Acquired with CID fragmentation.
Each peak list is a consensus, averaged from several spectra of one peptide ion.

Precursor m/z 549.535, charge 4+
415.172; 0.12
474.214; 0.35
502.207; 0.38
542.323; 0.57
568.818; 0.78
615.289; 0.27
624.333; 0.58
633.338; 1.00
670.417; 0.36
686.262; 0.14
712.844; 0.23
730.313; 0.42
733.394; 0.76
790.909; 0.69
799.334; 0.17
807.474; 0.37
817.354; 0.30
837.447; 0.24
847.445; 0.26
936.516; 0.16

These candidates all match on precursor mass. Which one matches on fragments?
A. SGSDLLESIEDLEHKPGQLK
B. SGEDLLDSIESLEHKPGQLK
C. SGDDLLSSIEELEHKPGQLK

B, i.e. SGEDLLDSIESLEHKPGQLK.

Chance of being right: 0.99
Annotation:
m/z 415.17: internal GEDL
m/z 474.21: a5
m/z 502.21: b5
m/z 542.32: y5
m/z 568.82: y10 2+
m/z 615.29: b6
m/z 624.33: y11-H2O 2+
m/z 633.34: y11 2+
m/z 670.42: y6
m/z 730.31: b7
m/z 733.39: y13 2+
m/z 790.91: y14 2+
m/z 799.33: b8-H2O
m/z 807.47: y7
m/z 817.35: b8
m/z 847.45: y15 2+
m/z 936.52: y8